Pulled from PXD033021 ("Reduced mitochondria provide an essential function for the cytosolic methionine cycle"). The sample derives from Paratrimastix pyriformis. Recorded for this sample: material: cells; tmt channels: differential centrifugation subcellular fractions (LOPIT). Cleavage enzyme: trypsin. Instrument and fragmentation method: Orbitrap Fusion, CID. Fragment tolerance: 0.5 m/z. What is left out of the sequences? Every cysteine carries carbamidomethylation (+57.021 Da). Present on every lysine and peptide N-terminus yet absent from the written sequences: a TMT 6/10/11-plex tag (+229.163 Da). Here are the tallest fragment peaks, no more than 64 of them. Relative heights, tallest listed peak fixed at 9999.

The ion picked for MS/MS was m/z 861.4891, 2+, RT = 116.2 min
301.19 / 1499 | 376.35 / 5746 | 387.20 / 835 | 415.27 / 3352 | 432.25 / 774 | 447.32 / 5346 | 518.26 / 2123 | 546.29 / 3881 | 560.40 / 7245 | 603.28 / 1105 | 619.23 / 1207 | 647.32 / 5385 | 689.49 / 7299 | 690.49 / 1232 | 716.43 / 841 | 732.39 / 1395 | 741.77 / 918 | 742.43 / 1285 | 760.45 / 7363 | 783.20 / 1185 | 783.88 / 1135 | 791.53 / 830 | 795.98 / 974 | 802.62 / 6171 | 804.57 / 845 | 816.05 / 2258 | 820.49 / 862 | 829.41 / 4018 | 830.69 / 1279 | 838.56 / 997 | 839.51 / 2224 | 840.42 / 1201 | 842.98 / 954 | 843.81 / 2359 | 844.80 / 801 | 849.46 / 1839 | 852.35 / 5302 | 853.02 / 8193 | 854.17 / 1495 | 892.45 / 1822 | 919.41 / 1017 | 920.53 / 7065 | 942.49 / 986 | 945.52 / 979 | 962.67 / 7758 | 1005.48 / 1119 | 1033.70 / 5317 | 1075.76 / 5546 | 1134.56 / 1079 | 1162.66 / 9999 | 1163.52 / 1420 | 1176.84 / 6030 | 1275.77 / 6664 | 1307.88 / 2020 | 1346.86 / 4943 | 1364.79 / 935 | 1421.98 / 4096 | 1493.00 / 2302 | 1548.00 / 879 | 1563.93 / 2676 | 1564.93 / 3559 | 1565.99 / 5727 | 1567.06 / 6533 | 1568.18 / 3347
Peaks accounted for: {"376.35": "y1 +K", "447.32": "y2 +A", "560.40": "y3 +I", "689.49": "y4 +E", "802.62": "y5 +I", "962.67": "y6 +C", "1075.76": "y7 +L", "1176.84": "y8 +T", "1307.88": "y9 +M", "1421.98": "y10 +N", "301.19": "b1 +A", "415.27": "b2 +N", "546.29": "b3 +M", "647.32": "b4 +T", "760.45": "b5 +L", "920.53": "b6 +C", "1033.70": "b7 +I", "1162.66": "b8 +E", "1275.77": "b9 +I", "1346.86": "b10 +A", "945.52": "y6-NH3", "742.43": "b5-H2O", "387.20": "a2", "518.26": "a3", "852.35": "precursor-H2O++", "690.49": "y4 isotope", "1163.52": "b8 isotope"}
Best candidate: ANMTLCIEIAK
Posterior probability: 99%
Modified residues: only the fixed ones
Theoretical neutral mass: 1720.9621 Da
Intensity explained: 64%
Protein match: Clathrin heavy chain (PAPYR_10260, A0ABQ8U846)
Protein positions: 669-679
Organism: Paratrimastix pyriformis
Precursor neutral mass: 1720.964 Da
Order not shown by the fragments: none